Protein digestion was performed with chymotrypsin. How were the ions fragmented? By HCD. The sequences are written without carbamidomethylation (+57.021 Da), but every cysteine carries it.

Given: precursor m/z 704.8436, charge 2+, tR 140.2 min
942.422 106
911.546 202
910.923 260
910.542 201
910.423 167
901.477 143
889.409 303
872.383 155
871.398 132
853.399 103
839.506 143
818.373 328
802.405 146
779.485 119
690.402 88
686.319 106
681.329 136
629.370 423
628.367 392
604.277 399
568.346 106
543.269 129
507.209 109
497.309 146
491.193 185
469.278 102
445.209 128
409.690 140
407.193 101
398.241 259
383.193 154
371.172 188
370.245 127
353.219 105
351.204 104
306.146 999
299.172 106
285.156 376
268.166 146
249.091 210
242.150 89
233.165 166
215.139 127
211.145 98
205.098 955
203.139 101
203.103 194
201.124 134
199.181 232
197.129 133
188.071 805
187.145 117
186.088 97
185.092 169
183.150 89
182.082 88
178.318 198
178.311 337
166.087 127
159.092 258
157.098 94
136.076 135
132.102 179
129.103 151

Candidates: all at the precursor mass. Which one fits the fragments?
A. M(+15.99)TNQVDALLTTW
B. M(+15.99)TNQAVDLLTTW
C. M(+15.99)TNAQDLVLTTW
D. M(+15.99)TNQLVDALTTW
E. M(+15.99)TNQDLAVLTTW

The answer is D, M(+15.99)TNQLVDALTTW.

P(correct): 99%
Identified fragments:
306.146	y2
205.098	y1
604.277	b5
818.373	b7
889.409	b8
159.092	Imm-W
249.091	b2
491.193	b4
185.092	b2-CH4SO
872.383	b8-NH3
871.398	b8-H2O
686.319	b6-NH3
407.193	y3
Likely also present: VGQLVAPLPLGTGAL (2+, m/z 703.42): y1 132.102, b2 157.098, y2 203.139, b3 285.156, b4 398.241, b5 497.309, b6 568.346, y7 628.367